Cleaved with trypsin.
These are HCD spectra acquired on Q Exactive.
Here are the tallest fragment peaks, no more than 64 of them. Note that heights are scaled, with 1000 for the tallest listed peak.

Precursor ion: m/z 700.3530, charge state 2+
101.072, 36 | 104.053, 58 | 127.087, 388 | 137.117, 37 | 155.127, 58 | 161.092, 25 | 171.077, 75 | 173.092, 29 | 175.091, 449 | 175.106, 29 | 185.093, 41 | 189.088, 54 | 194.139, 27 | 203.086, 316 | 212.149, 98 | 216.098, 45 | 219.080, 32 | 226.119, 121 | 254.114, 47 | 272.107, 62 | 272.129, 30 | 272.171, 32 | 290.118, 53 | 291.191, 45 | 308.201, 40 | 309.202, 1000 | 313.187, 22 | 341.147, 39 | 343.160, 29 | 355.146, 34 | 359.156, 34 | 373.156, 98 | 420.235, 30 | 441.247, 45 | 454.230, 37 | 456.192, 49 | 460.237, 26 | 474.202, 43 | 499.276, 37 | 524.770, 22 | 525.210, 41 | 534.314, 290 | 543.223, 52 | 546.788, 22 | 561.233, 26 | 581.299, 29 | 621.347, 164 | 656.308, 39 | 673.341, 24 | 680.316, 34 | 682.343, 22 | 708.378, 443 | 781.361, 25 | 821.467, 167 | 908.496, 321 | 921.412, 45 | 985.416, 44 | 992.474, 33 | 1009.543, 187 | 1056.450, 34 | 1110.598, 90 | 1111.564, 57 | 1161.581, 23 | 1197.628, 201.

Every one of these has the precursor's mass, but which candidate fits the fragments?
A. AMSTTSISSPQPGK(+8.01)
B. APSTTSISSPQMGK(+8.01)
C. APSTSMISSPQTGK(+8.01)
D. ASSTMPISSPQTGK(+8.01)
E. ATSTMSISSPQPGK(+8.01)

Selected: A, AMSTTSISSPQPGK(+8.01). The counts of b and y ions that match are 13 for A, 2 for B, 3 for C, 3 for D and 9 for E.

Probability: 0.99
Ion assignments:
155.127  y1
212.149  y2
309.202  y3
534.314  y5
621.347  y6
708.378  y7
821.467  y8
908.496  y9
1009.543  y10
1110.598  y11
1197.628  y12
203.086  b2
290.118  b3
137.117  y1-18
194.139  y2-18
291.191  y3-18
420.235  y4-17
272.107  b3-18
373.156  b4-18
474.202  b5-18
561.233  b6-18
175.091  a2
161.092  internal-ST-28
171.077  internal-ST-18
185.093  internal-SP
189.088  internal-ST
219.080  internal-MS
226.119  internal-PQ
101.072  imm Q
104.053  imm M